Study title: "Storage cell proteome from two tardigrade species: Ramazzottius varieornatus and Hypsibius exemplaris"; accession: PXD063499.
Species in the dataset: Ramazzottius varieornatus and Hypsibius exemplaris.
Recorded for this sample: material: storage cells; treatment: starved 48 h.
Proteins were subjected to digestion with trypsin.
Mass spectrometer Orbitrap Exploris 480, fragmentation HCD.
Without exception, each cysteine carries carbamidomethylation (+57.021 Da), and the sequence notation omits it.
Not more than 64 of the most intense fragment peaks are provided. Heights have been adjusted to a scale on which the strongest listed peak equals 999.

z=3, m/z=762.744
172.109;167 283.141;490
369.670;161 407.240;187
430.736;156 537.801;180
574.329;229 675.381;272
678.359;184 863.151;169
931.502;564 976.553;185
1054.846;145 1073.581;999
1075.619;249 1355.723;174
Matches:
1. GVIHIDQPAPGQPSTITGQLTR: 0.90
Theoretical neutral mass: 2285.2128 Da
Protein: Superoxide dismutase (Cu-Zn) (BV898_02613, A0A1W0X7G3)
Protein positions: 56-77
Taxon: Hypsibius exemplaris
Neutral mass: 2285.210 Da
Order not fixed by the main ion series: G1-H4, I5-P8, P10-Q12, S14-I16, G18-R22
Matched peaks:
172.109;167 [none] 283.141;490 [PGQ internal]
369.670;161 [none] 407.240;187 [b_4]
430.736;156 [b_8^2] 537.801;180 [none]
574.329;229 [y_5] 675.381;272 [y_6]
678.359;184 [y_13^2] 863.151;169 [none]
931.502;564 [b_9] 976.553;185 [y_9]
1054.846;145 [none] 1073.581;999 [y_10]
1075.619;249 [none] 1355.723;174 [y_13]